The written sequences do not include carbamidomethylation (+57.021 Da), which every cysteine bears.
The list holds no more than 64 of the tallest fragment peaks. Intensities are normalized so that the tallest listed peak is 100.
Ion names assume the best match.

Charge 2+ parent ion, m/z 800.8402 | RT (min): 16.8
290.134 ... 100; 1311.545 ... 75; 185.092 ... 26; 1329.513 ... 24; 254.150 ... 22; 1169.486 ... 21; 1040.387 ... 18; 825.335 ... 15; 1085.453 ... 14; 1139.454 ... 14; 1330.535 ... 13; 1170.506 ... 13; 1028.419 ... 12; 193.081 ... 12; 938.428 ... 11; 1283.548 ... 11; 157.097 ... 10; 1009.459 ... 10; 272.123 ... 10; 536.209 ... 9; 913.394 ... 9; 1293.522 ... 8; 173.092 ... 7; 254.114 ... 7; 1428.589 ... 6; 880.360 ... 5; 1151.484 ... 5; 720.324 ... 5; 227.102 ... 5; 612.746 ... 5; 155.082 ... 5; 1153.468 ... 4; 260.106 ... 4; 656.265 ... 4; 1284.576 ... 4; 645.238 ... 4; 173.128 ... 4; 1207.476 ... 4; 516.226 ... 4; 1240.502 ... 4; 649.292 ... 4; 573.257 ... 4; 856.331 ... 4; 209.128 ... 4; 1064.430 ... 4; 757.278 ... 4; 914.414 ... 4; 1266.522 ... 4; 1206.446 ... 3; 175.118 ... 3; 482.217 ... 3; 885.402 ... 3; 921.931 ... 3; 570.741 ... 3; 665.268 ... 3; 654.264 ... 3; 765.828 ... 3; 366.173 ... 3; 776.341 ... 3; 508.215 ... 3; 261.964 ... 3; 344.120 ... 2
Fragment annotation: [(193.081, "y2 +SS"), (290.134, "y3 +P"), (516.226, "y5 +PE"), (573.257, "y6 +G"), (825.335, "y8 +HD"), (938.428, "y9 +L"), (1009.459, "y10 +A"), (1169.486, "y11 +C"), (1329.513, "y12 +C"), (665.268, "y12++"), (1428.589, "y13 +V"), (173.092, "b2 +AT"), (776.341, "b7"), (913.394, "b8 +H"), (1028.419, "b9 +D"), (1085.453, "b10 +G"), (1311.545, "b12 +PE"), (656.265, "b12++"), (272.123, "y3-H2O"), (1151.484, "y11-H2O"), (155.082, "b2-H2O"), (254.150, "b3-H2O"), (645.238, "b6-H2O"), (1293.522, "b12-H2O"), (885.402, "a8"), (1283.548, "a12"), (157.097, "int. PS-CO"), (185.092, "int. PS"), (227.102, "int. PE"), (260.106, "int. VC"), (482.217, "int. CALH")]
Peptide call: ATVCCALHDGPEPSS (0.99)
Mods: only the fixed ones
Intensity explained: 73%
Order taken from the database: A1-T2, P11-E12

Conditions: Sampled organism(s): Nicotiana benthamiana. Conditions of this sample: material: leaf; treatment: AZD-8055 (TOR inhibitor); dose: 10 µM. Cleavage enzyme: trypsin. The fragmentation method was HCD, and the measurements were made on Q Exactive.